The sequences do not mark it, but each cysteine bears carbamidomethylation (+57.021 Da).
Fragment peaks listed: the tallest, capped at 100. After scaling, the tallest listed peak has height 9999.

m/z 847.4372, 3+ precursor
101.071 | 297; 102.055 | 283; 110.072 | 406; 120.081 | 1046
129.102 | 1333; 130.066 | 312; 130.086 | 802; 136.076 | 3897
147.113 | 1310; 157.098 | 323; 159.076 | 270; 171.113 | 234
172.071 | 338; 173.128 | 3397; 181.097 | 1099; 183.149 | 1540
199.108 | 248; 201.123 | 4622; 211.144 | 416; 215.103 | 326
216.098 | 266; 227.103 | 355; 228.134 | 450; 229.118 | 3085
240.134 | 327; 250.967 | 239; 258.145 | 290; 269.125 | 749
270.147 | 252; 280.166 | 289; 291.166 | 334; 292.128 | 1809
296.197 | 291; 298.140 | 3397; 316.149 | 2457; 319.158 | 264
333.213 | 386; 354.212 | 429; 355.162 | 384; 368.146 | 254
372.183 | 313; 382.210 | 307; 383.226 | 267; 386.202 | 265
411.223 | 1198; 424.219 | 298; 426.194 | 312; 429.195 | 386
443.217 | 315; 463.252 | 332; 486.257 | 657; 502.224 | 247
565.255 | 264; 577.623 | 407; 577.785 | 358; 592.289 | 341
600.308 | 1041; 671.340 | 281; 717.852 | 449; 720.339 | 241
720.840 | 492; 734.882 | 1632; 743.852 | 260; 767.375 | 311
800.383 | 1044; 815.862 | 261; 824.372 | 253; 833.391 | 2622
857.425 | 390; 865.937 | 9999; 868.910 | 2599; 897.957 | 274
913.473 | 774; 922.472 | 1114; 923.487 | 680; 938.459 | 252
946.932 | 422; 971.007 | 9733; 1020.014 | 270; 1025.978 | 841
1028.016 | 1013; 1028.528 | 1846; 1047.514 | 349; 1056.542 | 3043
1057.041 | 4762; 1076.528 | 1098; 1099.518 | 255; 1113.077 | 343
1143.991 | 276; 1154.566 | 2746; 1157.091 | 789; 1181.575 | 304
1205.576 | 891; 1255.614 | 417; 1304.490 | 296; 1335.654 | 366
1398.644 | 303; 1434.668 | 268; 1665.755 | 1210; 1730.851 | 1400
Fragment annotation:
Imm-E: 102.055
y1-H2O: 129.102
y1-NH3: 130.086
y1: 147.113
int(IG): 171.113
int(GN): 172.071
int(PT-H2O): 181.097
int(PI-CO): 183.149
int(PT): 199.108
a2: 201.123
int(PI): 211.144
int(SGA): 216.098
b2: 229.118
int(SIG-H2O): 240.134
int(SIG): 258.145
int(GNP): 269.125
b3-H2O: 298.140
b3: 316.149
y3: 333.213
int(IGNP): 382.210
b4-H2O: 411.223
b5: 486.257
y6: 592.289
b6: 600.308
y18-NH3^2: 857.425
y18^2: 865.937
y19-H2O^2: 913.473
y19^2: 922.472
y20^2: 971.007
y21^2: 1028.016
y22-H2O^2: 1047.514
y22^2: 1056.542
y22^2 13C: 1057.041
y23^2: 1113.077
y18: 1730.851
Proposed sequence: DLSIGNPIPTVVSGARGNAESGDSVK (fairly confident)
PTMs: none
Chemical formula: C106H178N32O40
Calculated monoisotopic mass: 2539.2878 Da
Error: +0.8 ppm
Matched intensity: 58%
Source protein: SR-related and CTD-associated factor 4 (SCAF4, O95104)
Observed mass: 2539.290 Da
Order not fixed by the main ion series: D1-L2, P9-E20, S21-D23, S24-V25

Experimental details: Sample from Homo sapiens. The sample: method: Q Exactive, LC-MS/MS. The peptides result from digestion with trypsin. Tandem mass spectra were obtained by HCD.